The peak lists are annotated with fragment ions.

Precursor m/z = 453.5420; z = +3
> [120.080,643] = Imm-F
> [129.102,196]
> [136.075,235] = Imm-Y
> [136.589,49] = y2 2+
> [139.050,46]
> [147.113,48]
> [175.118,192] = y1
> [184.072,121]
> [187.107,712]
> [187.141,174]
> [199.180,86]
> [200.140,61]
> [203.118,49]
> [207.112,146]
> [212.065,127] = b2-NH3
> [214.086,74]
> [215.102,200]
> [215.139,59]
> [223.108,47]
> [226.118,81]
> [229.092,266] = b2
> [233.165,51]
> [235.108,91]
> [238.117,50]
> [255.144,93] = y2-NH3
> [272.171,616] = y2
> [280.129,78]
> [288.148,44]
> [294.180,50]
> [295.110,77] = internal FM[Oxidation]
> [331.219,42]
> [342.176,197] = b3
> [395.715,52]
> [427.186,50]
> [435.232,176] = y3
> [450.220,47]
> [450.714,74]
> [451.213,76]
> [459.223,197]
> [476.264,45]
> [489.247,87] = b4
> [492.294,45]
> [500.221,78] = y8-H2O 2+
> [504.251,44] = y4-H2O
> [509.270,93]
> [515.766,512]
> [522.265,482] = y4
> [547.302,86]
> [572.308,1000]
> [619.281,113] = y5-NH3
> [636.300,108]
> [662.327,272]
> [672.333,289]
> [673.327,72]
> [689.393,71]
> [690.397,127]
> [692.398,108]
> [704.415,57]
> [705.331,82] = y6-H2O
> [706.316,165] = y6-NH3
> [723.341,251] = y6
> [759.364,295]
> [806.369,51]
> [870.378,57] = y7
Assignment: NNIFM[Oxidation]SNSYPR (firm)
PTMs: oxidation on M5
Calculated mass: 1357.6085 Da
Precursor mass error: -3.2 ppm
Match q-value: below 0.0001
Organism: Homo sapiens
Residues the ladder does not order: S6-N7

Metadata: Sample from Homo sapiens. Biopsy ground in liquid nitrogen, TCA/acetone precipitation, urea solubilisation, reduction/alkylation, trypsin digestion; EASY-nLC 1200 nanoflow LC, Orbitrap Exploris 480, label-free. Recorded for this sample: material: colon biopsy tissue; clinical group: severe ulcerative colitis; treatment: none (no infliximab history). The sample was digested using trypsin. Acquisition: HCD on Orbitrap Exploris 480.